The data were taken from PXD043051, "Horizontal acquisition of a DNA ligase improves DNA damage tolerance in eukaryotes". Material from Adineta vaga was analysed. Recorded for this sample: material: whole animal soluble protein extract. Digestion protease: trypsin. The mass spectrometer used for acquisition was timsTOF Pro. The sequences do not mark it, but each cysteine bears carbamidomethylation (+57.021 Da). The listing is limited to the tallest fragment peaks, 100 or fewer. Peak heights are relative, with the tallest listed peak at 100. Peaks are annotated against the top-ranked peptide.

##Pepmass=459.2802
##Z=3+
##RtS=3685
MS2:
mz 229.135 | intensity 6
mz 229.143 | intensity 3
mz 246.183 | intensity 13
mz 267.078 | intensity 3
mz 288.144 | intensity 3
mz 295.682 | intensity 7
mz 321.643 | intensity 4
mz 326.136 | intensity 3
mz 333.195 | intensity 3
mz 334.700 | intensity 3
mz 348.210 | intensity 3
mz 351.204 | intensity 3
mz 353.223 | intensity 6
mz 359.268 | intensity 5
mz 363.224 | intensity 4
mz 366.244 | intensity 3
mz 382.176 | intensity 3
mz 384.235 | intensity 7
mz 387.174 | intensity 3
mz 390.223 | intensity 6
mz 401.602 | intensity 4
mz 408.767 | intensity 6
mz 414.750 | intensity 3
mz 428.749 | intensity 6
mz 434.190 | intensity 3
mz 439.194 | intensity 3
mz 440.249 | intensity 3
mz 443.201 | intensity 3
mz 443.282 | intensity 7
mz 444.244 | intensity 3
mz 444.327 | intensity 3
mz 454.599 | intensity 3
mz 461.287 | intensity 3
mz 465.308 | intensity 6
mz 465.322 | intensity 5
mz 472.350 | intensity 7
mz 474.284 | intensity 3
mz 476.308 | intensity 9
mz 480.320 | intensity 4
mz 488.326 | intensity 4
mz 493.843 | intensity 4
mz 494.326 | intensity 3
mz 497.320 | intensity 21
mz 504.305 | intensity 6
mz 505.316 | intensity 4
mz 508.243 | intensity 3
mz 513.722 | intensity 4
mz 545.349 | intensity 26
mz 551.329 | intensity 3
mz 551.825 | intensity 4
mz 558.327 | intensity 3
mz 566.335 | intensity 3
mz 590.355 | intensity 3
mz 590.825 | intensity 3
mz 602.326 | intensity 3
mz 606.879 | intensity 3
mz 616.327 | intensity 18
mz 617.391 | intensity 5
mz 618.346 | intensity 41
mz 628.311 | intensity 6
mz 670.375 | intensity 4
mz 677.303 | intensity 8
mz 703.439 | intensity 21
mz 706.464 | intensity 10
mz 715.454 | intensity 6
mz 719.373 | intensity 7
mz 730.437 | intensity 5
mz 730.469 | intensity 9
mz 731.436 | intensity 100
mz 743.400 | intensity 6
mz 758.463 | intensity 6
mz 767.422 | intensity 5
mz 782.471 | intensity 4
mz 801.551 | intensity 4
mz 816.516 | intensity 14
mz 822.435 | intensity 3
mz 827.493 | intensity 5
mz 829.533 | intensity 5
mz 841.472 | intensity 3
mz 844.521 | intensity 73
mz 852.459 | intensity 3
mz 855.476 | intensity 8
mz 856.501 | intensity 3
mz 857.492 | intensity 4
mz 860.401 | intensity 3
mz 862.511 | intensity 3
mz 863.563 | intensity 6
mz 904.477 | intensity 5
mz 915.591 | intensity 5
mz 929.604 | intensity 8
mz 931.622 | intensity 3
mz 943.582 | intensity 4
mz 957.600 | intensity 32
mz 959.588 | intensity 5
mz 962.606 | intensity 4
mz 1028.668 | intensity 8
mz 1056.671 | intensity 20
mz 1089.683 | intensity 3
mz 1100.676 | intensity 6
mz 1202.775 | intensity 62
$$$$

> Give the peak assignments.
{"246.183": "y(2)", "359.268": "y(3)", "472.350": "y(4)", "706.464": "y(6)", "488.326": "y(8)^2", "1089.683": "y(9)", "545.349": "y(9)^2", "1202.775": "y(10)", "670.375": "b(5)", "767.422": "b(6)", "904.477": "b(7)"}

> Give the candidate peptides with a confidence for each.
  [+42.0106]-MLNIRPHLLVK, firm

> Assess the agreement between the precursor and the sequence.
Referenced to the computed m/z of 459.2796, the error is +1.3 ppm.

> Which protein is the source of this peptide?
GDT1 family protein (EDS130_LOCUS31990, A0A814UEG7, Adineta ricciae), residues 1 to 11; number of other genes with the same peptide: 1.